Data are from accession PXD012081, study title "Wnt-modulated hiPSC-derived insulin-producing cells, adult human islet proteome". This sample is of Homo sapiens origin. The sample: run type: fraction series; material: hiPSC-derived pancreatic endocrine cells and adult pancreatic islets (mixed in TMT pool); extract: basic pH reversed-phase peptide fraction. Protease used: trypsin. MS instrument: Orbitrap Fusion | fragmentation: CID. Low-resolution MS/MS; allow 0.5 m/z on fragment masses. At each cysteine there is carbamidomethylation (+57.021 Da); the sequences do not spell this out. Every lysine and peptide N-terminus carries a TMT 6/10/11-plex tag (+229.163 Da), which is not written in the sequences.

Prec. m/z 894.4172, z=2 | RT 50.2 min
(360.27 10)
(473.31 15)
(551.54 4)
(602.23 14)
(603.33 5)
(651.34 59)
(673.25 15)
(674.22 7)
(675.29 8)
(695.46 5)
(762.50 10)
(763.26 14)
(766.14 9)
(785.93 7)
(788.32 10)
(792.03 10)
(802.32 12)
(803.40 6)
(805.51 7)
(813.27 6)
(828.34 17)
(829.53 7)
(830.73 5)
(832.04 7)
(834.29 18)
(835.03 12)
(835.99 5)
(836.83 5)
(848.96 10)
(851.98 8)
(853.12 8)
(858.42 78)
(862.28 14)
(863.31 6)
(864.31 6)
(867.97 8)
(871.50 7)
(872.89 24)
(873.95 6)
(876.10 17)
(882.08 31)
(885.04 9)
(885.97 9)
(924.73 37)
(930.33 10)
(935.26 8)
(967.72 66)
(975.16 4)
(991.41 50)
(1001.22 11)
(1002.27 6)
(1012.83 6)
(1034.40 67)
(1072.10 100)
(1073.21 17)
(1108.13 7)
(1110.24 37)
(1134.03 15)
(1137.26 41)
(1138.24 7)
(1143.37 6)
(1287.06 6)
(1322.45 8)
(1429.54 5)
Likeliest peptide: ETTNIFSN[Deamidated]CGCVR
Certainty: 0.40
Runners-up: none of these (0.60)
Explained peaks: 651.34 y5, 766.14 y6, 1429.54 y12, 675.29 b4, 788.32 b5, 473.31 y4-H2O